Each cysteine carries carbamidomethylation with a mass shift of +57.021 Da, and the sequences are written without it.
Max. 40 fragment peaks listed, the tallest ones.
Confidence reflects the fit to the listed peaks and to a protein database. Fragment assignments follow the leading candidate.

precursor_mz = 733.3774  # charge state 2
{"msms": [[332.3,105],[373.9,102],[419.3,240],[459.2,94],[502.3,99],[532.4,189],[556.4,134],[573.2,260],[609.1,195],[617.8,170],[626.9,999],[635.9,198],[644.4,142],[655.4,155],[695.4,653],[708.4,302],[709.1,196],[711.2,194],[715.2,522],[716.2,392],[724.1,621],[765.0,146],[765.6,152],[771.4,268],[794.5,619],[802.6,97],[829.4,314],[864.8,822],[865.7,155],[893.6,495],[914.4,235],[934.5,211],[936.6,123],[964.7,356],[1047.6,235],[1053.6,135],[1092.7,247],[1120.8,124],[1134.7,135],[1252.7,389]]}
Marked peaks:
332.3: y3
419.3: y4
532.4: y5
695.4: y6
794.5: y7
893.6: y8
964.7: y9
1092.7: y10
1252.7: y11
626.9: y11(2+)
502.3: b4
573.2: b5
771.4: b7
934.5: b8
1047.6: b9
1134.7: b10
556.4: b5-NH3
655.4: b6-NH3
644.4: a6
724.1: prec-H2O(2+)
Possible sequences:
1. NVCQAVVYISGQK [0.99]
Monoisotopic mass: 1464.7395 Da | Error: +0.5 ppm | Share of listed intensity explained: 58% | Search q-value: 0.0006 | Taxon: Staphylococcus aureus | Stretches of unproven order: N1-V2, G11-K13

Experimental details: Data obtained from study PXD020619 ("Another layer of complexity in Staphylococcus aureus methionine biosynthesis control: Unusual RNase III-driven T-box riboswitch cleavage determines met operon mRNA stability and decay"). Species sampled: Staphylococcus aureus subsp. aureus str. Newman. Proteolytic enzyme: trypsin. Fragment m/z values are accurate only to about 0.5.